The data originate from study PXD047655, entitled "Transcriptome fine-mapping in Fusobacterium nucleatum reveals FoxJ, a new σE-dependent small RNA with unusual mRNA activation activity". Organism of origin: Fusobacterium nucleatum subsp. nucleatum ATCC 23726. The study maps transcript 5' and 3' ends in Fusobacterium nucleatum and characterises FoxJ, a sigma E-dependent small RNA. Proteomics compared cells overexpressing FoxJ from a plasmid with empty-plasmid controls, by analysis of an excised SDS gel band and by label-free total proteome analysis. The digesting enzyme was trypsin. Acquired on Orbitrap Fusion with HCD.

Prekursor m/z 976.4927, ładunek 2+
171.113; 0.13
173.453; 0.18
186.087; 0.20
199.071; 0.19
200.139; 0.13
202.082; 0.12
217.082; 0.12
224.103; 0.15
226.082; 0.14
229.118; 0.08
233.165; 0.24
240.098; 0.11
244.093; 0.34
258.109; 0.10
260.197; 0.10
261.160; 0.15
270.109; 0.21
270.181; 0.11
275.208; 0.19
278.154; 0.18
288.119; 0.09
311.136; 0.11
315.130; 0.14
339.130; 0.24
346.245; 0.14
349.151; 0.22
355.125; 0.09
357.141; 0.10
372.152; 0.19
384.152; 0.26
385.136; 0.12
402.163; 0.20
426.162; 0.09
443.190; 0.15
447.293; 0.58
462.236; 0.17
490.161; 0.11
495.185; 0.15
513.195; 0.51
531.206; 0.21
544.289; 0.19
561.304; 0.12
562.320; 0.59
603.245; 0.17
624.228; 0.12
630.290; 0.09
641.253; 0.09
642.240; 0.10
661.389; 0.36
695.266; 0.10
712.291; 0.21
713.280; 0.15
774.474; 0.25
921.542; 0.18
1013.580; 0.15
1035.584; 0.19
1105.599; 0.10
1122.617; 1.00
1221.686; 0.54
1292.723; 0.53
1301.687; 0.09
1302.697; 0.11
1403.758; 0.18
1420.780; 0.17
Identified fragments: 275.21 is y(2) +KK, 346.25 is y(3) +A, 447.29 is y(4) +T, 562.32 is y(5) +D, 661.39 is y(6) +V, 774.47 is y(7) +L, 921.54 is y(8) +F, 1035.58 is y(9) +N, 1122.62 is y(10) +S, 1221.69 is y(11) +V, 1292.72 is y(12) +A, 1420.78 is y(13) +Q, 217.08 is b(2) +ES, 288.12 is b(3) +A, 402.16 is b(4) +N, 531.21 is b(5) +E, 1105.60 is y(10)-NH3, 1403.76 is y(13)-NH3, 199.07 is b(2)-H2O, 270.11 is b(3)-H2O, 384.15 is b(4)-H2O, 385.14 is b(4)-NH3, 513.20 is b(5)-H2O, 641.25 is b(6)-H2O, 642.24 is b(6)-NH3, 712.29 is b(7)-H2O, 713.28 is b(7)-NH3, 171.11 is int(AV), 186.09 is int(AN), 200.14 is int(AK), 202.08 is int(SN), 226.08 is int(NE-H2O), 233.17 is int(FL-CO), 240.10 is int(EQ-H2O), 244.09 is int(NE), 258.11 is int(EQ), 261.16 is int(FL), 315.13 is int(ANE), 349.15 is int(SNF), 372.15 is int(NEQ), 443.19 is int(ANEQ), 462.24 is int(SNFL)
Rank 1: ESANEQAVSNFLVDTAKK selected as M+1
Reliability: 90%
Modifications: none | Formula: C83H135N23O31 | Calculated monoisotopic mass: 1949.9694 Da | Neutral mass: 1950.971 Da (M+1 peak)